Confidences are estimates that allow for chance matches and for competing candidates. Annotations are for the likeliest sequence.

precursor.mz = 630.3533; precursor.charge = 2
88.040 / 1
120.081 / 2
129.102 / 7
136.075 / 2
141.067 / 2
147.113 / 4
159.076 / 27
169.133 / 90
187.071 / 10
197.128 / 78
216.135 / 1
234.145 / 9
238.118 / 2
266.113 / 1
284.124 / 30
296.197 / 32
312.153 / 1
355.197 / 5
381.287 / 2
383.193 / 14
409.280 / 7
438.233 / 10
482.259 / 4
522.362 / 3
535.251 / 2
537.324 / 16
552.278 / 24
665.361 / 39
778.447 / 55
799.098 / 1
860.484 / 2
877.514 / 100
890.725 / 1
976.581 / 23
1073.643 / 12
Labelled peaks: {"88.040": "a1", "120.081": "F immonium", "129.102": "y1-H2O", "147.113": "y1", "159.076": "a2", "169.133": "internal PV-CO", "187.071": "b2", "197.128": "internal PV", "216.135": "y2-H2O", "234.145": "y2", "266.113": "b3-H2O", "284.124": "b3", "296.197": "internal PVV", "355.197": "a4", "383.193": "b4", "409.280": "internal PVVL", "438.233": "y4", "482.259": "b5", "522.362": "internal PVVLL", "535.251": "y5-NH3", "537.324": "y10++", "552.278": "y5", "665.361": "y6", "778.447": "y7", "860.484": "y8-NH3", "877.514": "y8", "976.581": "y9", "1073.643": "y10"}
Best candidate: DAPVVLLNGFSK
Estimated probability: 99%
Modified residues: none; Chemical formula: C58H94N14O17; Calculated mass: 1258.6921 Da; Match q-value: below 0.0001; Source protein: Aminotransferase (NVIE_027470, A0A060HKI3); Position in protein: 222-233; Neutral mass: 1258.692 Da

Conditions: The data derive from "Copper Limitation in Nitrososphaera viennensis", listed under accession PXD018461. The material is from Nitrososphaera viennensis EN76. Conditions of this sample: strain: EN76; material: cells; treatment: copper limitation (TETA chelator); time: 13 days; extract: TRIzol protein extract. Digestion of the proteins employed trypsin. Spectrometer: Q Exactive Plus. Fragment m/z values are singly charged equivalents where a charge could be assigned, and as recorded otherwise.